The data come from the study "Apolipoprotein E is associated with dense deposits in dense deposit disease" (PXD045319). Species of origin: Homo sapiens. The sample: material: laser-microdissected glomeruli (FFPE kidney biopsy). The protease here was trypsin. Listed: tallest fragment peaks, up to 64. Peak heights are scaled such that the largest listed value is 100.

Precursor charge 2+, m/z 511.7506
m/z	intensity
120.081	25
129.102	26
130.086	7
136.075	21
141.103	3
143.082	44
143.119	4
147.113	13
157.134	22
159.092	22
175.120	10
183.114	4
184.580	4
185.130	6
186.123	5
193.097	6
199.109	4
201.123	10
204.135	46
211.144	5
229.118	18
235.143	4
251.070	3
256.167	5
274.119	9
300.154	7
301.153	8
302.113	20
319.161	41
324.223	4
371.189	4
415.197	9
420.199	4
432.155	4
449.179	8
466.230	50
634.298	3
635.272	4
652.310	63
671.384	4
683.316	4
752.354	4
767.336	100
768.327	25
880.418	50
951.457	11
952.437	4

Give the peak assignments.
y6 at 767.336, y5 at 652.310, y7 at 880.418, y4 at 466.230, y2 at 204.135, b2 at 143.082, y3 at 319.161, y1-H2O at 129.102, imm F at 120.081, int. AI-CO at 157.134, imm W at 159.092, int. DW at 302.113, int. ID at 229.118, y1 at 147.113, y8 at 951.457, int. ID-CO at 201.123, int. IDW at 415.197, int. DW-CO at 274.119, y3-H2O at 301.153, int. DWF at 449.179, int. AID at 300.154, y1-NH3 at 130.086, int. AI at 185.130, b3 at 256.167, y2-H2O at 186.123, b4 at 371.189, y5-H2O at 634.298

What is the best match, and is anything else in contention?
AAIDWFDGK (prob. 0.99)

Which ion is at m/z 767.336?
The signal at m/z 767.336 is annotated y6: the last 6 residues (DWFDGK), charge 1+.

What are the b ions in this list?
b2, b3 and b4.

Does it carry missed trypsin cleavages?
None were missed.